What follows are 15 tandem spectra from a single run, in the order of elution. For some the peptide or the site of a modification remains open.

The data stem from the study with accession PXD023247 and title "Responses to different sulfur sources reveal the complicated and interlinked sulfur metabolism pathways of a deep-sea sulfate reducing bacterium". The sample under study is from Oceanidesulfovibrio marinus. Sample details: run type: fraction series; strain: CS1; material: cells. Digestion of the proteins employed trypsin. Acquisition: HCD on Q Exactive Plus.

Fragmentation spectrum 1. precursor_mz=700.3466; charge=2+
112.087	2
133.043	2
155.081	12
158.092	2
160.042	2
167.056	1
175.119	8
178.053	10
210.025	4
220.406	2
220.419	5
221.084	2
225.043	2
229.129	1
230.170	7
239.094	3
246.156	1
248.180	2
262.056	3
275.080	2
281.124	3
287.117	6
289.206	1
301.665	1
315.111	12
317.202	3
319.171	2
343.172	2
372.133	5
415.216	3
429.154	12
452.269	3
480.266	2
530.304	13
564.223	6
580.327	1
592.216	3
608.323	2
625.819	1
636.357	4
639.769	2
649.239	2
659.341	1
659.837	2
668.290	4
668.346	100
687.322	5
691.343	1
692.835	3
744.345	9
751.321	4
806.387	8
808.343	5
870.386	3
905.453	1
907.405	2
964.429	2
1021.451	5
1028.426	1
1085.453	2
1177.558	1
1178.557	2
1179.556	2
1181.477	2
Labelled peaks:
y1: 175.119
y2: 246.156
y5: 530.304
b1: 317.202
b2: 480.266
b3: 608.323
b5: 870.386
y1-17: 158.092
y2-17: 229.129
y3-17: 343.172
b5-64: 806.387
b6-64: 905.453
a1: 289.206
a2: 452.269
a3: 580.327
p-64^2: 668.346
p-18^2: 691.343
Imm-R-17: 112.087
whole tag: 230.170
What it could be:
1. [TMT6plex]-SYQM[Oxidation]DVANAR (0.90)
Calculated monoisotopic mass: 1398.6765 Da
Species: Oceanidesulfovibrio marinus

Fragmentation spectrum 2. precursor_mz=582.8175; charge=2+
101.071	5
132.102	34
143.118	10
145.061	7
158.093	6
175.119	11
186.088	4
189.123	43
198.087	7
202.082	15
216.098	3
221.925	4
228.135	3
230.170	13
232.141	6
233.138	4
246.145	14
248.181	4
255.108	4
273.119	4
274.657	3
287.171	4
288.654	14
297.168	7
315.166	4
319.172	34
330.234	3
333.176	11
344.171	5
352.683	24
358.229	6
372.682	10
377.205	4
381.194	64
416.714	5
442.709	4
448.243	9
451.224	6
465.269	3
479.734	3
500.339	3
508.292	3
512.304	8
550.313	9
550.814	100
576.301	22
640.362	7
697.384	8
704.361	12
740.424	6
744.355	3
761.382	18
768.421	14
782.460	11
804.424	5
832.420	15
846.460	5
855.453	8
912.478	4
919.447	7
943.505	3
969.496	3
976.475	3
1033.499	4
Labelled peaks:
y1: 175.119
y2: 232.141
y3: 319.172
b1: 358.229
b5: 846.460
y1-17: 158.093
b5-64: 782.460
a1: 330.234
p-64^2: 550.814
Imm-Q: 101.071
whole tag: 230.170
What it could be:
1. [TMT6plex]-QM[Oxidation]IIDSGR (0.90)
Calculated monoisotopic mass: 1163.6171 Da
Species: Oceanidesulfovibrio marinus

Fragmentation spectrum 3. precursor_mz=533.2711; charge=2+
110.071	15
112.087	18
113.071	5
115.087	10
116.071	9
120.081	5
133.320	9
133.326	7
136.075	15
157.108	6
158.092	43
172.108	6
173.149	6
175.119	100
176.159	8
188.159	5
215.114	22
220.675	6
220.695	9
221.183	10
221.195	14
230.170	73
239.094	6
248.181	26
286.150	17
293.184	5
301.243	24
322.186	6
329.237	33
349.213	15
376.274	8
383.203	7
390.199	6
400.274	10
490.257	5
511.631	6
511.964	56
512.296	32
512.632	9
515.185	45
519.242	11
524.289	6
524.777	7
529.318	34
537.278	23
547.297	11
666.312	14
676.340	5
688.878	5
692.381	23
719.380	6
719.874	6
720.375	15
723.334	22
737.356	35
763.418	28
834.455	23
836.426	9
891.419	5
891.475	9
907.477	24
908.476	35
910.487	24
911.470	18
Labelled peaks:
y1: 175.119
y5: 547.297
y6: 676.340
b1: 390.199
b2: 519.242
b3: 666.312
b4: 723.334
b6: 891.419
y1-18: 157.108
y1-17: 158.092
y4-17: 383.203
Imm-R-17: 112.087
Imm-F: 120.081
whole tag: 230.170
What it could be:
1. [TMT6plex]-C[Carbamidomethyl]EFGPAR (0.98)
Calculated monoisotopic mass: 1064.5276 Da

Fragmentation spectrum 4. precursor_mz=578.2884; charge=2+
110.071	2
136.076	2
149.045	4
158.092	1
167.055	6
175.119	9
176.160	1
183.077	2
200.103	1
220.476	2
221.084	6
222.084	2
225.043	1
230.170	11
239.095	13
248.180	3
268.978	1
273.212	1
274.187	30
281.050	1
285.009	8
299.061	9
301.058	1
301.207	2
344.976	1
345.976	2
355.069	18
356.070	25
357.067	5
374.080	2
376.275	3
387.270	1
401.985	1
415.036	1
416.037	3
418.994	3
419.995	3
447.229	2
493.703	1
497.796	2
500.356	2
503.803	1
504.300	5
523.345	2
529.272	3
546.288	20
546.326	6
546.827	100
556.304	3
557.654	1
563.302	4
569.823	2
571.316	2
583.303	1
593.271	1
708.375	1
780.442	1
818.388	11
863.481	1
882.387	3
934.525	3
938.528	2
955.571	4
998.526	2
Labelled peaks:
y1: 175.119
y2: 274.187
y5: 593.271
b1: 301.207
b3: 563.302
b6: 882.387
y1-17: 158.092
y5-64: 529.272
b6-64: 818.388
a1: 273.212
p-64^2: 546.288
whole tag: 230.170
What it could be:
1. [TMT6plex]-AFDGM[Oxidation]DVR (0.90)
Calculated monoisotopic mass: 1154.5593 Da

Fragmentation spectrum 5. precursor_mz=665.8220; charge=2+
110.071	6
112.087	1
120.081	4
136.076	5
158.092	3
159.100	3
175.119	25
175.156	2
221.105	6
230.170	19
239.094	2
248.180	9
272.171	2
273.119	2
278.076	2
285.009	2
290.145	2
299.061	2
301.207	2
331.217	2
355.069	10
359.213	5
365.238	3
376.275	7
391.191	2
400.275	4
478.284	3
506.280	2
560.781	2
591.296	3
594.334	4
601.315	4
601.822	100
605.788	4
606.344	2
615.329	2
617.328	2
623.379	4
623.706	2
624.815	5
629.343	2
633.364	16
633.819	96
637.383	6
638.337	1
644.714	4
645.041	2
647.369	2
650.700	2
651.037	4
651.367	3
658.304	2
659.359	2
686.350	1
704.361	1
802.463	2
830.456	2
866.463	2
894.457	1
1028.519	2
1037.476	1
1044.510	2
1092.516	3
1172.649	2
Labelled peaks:
y1: 175.119
y2: 290.145
b1: 359.213
b2: 506.280
b5: 894.457
y1-17: 158.092
y2-17: 273.119
b5-64: 830.456
b7-64: 1092.516
a1: 331.217
a2: 478.284
a3: 606.344
a5: 866.463
p-64^2: 633.819
Imm-R-17: 112.087
Imm-F: 120.081
whole tag: 230.170
What it could be:
1. [TMT6plex]-EFQM[Oxidation]IM[Oxidation]DR (0.90)
Calculated monoisotopic mass: 1329.6260 Da
Species: Oceanidesulfovibrio marinus

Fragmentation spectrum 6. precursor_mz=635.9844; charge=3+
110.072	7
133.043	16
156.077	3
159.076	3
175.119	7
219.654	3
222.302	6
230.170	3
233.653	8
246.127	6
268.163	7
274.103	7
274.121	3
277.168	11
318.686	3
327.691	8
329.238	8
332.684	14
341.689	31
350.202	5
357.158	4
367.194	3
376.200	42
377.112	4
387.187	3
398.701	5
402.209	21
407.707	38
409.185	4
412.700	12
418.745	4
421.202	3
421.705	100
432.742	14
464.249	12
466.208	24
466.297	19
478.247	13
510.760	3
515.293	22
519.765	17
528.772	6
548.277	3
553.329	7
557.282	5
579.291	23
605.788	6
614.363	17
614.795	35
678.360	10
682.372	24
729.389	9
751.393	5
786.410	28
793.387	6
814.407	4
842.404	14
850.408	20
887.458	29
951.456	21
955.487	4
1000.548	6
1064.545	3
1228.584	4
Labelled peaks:
y1: 175.119
y3: 409.185
y4: 466.208
y5: 579.291
y6: 678.360
y7: 793.387
y8: 850.408
y9: 951.456
y10: 1064.545
b1: 329.238
b2: 466.297
b2^2: 233.653
b3: 553.329
b3^2: 277.168
b4: 682.372
b4^2: 341.689
b5: 842.404
b5^2: 421.705
b6: 955.487
b6^2: 478.247
b7^2: 528.772
b8^2: 557.282
b9: 1228.584
b9^2: 614.795
y4-64: 402.209
y5-64: 515.293
y6-64: 614.363
y7-64: 729.389
y8-64: 786.410
y9-64: 887.458
y10-64: 1000.548
b3-18^2: 268.163
b4-18^2: 332.684
b5-18^2: 412.700
b7-18^2: 519.765
b8-18^2: 548.277
b9-18^2: 605.788
a5: 814.407
int. TG: 159.076
int. C[Carbamidomethyl]L-28: 246.127
int. TGD: 274.103
int. C[Carbamidomethyl]L: 274.121
int. SEC[Carbamidomethyl]: 377.112
int. LTGD: 387.187
Imm-H: 110.072
Imm-C(cam): 133.043
whole tag: 230.170
What it could be:
1. [TMT6plex]-VHSEC[Carbamidomethyl]LTGDVLGSM[Oxidation]R (0.99)
Calculated monoisotopic mass: 1904.9287 Da
Species: Oceanidesulfovibrio marinus

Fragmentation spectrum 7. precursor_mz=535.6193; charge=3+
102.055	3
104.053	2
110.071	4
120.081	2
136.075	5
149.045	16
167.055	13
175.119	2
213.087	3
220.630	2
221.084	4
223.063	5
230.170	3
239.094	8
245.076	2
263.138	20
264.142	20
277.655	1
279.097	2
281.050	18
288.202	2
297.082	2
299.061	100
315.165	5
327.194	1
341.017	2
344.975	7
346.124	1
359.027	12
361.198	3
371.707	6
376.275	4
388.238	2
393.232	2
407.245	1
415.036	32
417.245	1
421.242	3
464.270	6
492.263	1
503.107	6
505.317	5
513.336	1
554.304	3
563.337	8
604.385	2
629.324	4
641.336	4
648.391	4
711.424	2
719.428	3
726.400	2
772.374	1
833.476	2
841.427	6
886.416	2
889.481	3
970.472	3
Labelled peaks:
y1: 175.119
y2: 288.202
y3: 417.245
y4: 554.304
y4^2: 277.655
y5: 641.336
y6: 772.374
y7: 886.416
b2: 388.238
b4: 648.391
b5: 719.428
b6: 833.476
Imm-E: 102.055
Imm-M: 104.053
Imm-H: 110.071
Imm-F: 120.081
whole tag: 230.170
What it could be:
1. [TMT6plex]-SAFLANMSHELR (0.60)
2. [TMT6plex]-SAFLANMSHEIR (0.30)
The I/L forms fit the peaks equally well.

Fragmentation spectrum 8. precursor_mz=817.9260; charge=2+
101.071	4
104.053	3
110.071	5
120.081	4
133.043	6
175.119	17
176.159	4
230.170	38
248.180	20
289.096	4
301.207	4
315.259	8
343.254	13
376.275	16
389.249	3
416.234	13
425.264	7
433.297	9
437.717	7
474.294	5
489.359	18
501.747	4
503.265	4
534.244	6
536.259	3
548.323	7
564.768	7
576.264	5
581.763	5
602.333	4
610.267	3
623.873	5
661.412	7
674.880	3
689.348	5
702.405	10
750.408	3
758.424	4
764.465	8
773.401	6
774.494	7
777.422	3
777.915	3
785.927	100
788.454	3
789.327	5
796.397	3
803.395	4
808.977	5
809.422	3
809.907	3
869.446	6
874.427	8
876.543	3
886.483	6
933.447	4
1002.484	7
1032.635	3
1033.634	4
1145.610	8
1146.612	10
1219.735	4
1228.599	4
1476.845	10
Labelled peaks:
y1: 175.119
y3: 389.249
y8: 933.447
b1: 343.254
b2: 474.294
b4: 702.405
y8-64: 869.446
b9-18: 1228.599
a1: 315.259
p-64^2: 785.927
Imm-M: 104.053
whole tag: 230.170
What it could be:
1. [TMT6plex]-IMLDNM[Oxidation]GPETIR (0.90)
Calculated monoisotopic mass: 1633.8371 Da
Species: Oceanidesulfovibrio marinus

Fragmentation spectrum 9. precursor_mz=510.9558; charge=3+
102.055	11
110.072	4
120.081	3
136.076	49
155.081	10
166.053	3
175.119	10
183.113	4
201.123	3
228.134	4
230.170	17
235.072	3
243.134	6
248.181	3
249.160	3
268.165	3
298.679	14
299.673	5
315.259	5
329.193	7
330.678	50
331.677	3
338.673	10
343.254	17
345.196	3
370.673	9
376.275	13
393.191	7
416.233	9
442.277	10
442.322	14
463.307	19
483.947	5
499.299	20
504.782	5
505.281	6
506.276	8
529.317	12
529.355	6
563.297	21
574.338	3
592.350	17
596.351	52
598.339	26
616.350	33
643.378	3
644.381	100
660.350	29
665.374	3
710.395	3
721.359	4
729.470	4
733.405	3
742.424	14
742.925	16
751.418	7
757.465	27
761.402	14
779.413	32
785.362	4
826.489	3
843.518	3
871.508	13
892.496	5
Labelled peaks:
y1: 175.119
y3: 393.191
y4: 506.276
y5: 563.297
y6: 660.350
y6^2: 330.678
b1: 343.254
b2: 442.322
b3: 529.355
b4: 644.381
b5: 757.465
b6: 871.508
y3-64: 329.193
y4-64: 442.277
y5-64: 499.299
y6-64: 596.351
y6-64^2: 298.679
y7-64: 710.395
a1: 315.259
a5: 729.470
a6: 843.518
p-17^3: 505.281
int. PGL: 268.165
whole tag: 230.170
What it could be:
1. [TMT6plex]-IVSDLNPGLAM[Oxidation]R (0.99)
Calculated monoisotopic mass: 1529.8439 Da

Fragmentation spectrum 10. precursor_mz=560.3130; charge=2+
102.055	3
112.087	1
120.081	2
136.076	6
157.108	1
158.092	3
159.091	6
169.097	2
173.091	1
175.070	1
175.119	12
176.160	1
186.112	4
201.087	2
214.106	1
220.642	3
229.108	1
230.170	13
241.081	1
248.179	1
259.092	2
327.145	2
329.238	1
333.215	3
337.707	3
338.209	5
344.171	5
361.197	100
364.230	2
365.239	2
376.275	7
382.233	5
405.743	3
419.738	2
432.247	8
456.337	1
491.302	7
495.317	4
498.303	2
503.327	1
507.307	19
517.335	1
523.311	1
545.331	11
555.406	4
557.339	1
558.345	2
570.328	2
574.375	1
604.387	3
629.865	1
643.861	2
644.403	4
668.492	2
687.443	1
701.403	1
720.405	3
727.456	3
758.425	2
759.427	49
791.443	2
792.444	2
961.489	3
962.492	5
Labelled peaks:
y1: 175.119
y2: 361.197
b2: 432.247
b3: 545.331
b4: 644.403
b5: 759.427
y1-18: 157.108
y1-17: 158.092
y2-17: 344.171
a1: 333.215
a3: 517.335
Imm-R-17: 112.087
Imm-W: 159.091
whole tag: 230.170
What it could be:
1. [TMT6plex]-MAIVDWR (0.85)
2. anything else (0.15)
Calculated monoisotopic mass: 1118.6109 Da
Species: Oceanidesulfovibrio marinus

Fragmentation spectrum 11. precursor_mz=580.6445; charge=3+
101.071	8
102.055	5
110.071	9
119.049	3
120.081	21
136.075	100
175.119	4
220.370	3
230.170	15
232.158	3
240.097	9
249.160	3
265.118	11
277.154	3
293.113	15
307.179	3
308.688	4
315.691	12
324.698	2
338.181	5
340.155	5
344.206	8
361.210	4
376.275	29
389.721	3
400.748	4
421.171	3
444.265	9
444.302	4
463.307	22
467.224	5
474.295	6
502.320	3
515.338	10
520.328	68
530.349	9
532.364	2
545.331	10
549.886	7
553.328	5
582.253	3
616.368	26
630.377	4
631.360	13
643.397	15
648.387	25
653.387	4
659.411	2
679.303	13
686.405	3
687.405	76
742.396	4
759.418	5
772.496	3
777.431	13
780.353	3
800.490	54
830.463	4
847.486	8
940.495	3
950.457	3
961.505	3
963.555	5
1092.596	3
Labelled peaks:
y1: 175.119
y2: 338.181
y3: 467.224
y4: 582.253
y5: 679.303
y5^2: 340.155
y6: 780.353
y8: 950.457
b2: 444.302
b3: 515.338
b4: 643.397
b6: 847.486
b6-17: 830.463
Imm-Q: 101.071
Imm-E: 102.055
Imm-F: 120.081
Imm-Y: 136.075
whole tag: 230.170
What it could be:
1. [TMT6plex]-TLAQFGLTPDEYR (0.99)
Calculated monoisotopic mass: 1738.9093 Da
Species: Oceanidesulfovibrio marinus
Likely also present: [TMT6plex]-MLAAALYEQGSK[TMT6plex], 3+, precursor 580.67. Ions: y1 376.275, y2 463.307, b2 474.295, y3 520.328, b3 545.331, b4 616.368, y4 648.387, b5 687.405, y5 777.431, b6 800.490, y6 940.495, b7 963.555, b8 1092.596

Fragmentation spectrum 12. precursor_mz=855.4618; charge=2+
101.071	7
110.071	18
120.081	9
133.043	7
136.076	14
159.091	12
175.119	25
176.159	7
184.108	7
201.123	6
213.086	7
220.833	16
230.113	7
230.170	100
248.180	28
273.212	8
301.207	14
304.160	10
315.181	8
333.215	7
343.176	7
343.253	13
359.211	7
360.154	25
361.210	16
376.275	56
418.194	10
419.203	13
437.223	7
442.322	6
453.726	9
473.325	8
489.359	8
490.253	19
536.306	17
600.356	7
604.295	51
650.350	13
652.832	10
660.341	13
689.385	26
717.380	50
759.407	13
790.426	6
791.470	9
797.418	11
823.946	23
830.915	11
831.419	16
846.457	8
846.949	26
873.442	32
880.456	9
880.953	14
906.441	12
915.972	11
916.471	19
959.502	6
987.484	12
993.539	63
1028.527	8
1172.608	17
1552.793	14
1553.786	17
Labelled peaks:
y1: 376.275
y2: 536.306
y3: 650.350
y4: 797.418
y6: 993.539
b1: 361.210
b2: 490.253
b3: 604.295
b4: 717.380
a1: 333.215
a4: 689.385
p-18^2: 846.457
p-17^2: 846.949
Imm-F: 120.081
Imm-C(cam): 133.043
whole tag: 230.170
What it could be:
1. [TMT6plex]-MENIPVFNC[Carbamidomethyl]K[TMT6plex] (0.99)
Calculated monoisotopic mass: 1708.9046 Da
Species: Oceanidesulfovibrio marinus

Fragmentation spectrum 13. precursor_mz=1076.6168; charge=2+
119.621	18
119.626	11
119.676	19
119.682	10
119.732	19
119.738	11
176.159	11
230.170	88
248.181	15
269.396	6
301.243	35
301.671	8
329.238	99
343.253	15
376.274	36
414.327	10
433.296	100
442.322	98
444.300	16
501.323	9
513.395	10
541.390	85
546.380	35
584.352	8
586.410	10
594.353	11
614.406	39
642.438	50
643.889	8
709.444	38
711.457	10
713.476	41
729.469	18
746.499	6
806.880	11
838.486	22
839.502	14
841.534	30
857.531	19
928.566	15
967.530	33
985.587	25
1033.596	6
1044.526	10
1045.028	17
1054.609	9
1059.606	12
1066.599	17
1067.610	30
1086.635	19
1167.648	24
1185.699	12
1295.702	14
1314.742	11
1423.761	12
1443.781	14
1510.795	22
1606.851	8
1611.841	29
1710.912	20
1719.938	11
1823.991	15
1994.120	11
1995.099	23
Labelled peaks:
y1: 376.274
y2: 433.296
y3: 546.380
y4: 709.444
y5: 838.486
y6: 967.530
y7: 1066.599
y8: 1167.648
y9: 1295.702
y10: 1423.761
y11: 1510.795
y12: 1611.841
y13: 1710.912
y14: 1823.991
b1: 329.238
b2: 442.322
b3: 541.390
b4: 642.438
b5: 729.469
b6: 857.531
b7: 985.587
b8: 1086.635
b9: 1185.699
b10: 1314.742
b11: 1443.781
b12: 1606.851
b13: 1719.938
b5-18: 711.457
a1: 301.243
a2: 414.327
a3: 513.395
p-18^2: 1067.610
whole tag: 230.170
What it could be:
1. [TMT6plex]-VIVTSQQTVEEYIGK[TMT6plex] (0.99)
Calculated monoisotopic mass: 2151.2193 Da
Species: Oceanidesulfovibrio marinus

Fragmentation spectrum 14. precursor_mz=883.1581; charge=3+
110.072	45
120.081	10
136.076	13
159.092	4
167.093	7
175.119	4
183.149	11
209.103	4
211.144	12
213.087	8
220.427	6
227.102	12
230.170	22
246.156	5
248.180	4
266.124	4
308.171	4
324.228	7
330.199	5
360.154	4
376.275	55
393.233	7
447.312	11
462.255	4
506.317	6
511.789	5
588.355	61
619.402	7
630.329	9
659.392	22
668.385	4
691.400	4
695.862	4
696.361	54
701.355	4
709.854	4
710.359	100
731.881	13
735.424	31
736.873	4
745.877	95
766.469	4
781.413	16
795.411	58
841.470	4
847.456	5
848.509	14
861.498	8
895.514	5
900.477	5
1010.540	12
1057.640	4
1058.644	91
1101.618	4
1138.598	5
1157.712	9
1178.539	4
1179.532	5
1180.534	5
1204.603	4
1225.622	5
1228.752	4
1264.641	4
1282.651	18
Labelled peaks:
y1: 376.275
y2^2: 246.156
y3: 588.355
y4: 735.424
y5: 848.509
y7: 1058.644
y8: 1157.712
y9: 1228.752
b1: 393.233
b2: 506.317
b3: 619.402
b4: 766.469
b5: 895.514
b6: 1010.540
b7: 1138.598
b8: 1225.622
b9: 1282.651
b10^2: 710.359
b11^2: 745.877
b12^2: 795.411
b14^2: 900.477
b9-18: 1264.641
b10-18^2: 701.355
b11-18^2: 736.873
int. PI-28: 183.149
int. HA: 209.103
int. PI: 211.144
int. PD: 213.087
int. GHA: 266.124
int. HAV: 308.171
int. PII: 324.228
int. FPD: 360.154
Imm-H: 110.072
Imm-F: 120.081
Imm-Y: 136.076
whole tag: 230.170
What it could be:
1. [TMT6plex]-YIIFEDQSGHAVPIIFPDK[TMT6plex] (0.99)
Calculated monoisotopic mass: 2646.4463 Da

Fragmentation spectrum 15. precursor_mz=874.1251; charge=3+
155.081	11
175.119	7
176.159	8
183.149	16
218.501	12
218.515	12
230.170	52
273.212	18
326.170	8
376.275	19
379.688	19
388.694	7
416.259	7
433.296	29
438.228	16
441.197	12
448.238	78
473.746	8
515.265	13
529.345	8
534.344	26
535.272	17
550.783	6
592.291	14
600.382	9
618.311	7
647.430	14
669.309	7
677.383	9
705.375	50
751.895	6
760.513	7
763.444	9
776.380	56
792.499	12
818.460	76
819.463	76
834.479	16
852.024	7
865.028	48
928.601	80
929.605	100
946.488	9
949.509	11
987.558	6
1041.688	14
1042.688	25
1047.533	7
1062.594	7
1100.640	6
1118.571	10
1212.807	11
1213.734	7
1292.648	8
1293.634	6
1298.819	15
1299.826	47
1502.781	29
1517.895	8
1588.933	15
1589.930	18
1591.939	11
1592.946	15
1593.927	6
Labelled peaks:
y1: 175.119
y3: 416.259
y4: 529.345
y5: 600.382
y6: 763.444
y7: 834.479
y8: 949.509
y9: 1062.594
y11: 1292.648
y13: 1502.781
y13^2: 751.895
b4: 618.311
b6: 776.380
b8: 946.488
b9: 1047.533
b10: 1118.571
a1: 273.212
whole tag: 230.170
What it could be:
1. [TMT6plex]-AAMDTGVATAPIDDLDAYALQLR (0.99)
Calculated monoisotopic mass: 2619.3417 Da
Species: Oceanidesulfovibrio marinus